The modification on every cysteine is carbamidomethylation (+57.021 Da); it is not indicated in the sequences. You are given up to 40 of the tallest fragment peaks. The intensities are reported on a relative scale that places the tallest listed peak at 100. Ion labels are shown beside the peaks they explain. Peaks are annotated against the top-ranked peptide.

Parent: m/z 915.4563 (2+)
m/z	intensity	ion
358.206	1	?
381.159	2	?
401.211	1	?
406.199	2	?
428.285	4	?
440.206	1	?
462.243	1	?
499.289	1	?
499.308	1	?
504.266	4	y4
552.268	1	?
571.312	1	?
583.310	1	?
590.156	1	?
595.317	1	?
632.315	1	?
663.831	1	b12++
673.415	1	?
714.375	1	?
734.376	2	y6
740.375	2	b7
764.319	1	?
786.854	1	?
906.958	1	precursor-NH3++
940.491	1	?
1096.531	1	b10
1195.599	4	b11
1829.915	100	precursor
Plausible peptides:
1. (+26.02)-RGSIGENQVEVMVEEK [speculative, 35%]
2. none of these [fair, 65%]

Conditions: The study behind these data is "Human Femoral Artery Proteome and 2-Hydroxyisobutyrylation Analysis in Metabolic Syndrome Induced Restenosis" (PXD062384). In terms of species, the sample is from Homo sapiens. Peptides were generated by digestion with trypsin. Tandem mass spectra were obtained on timsTOF Pro. The software merged each recognised isotope cluster into one peak at charge 1.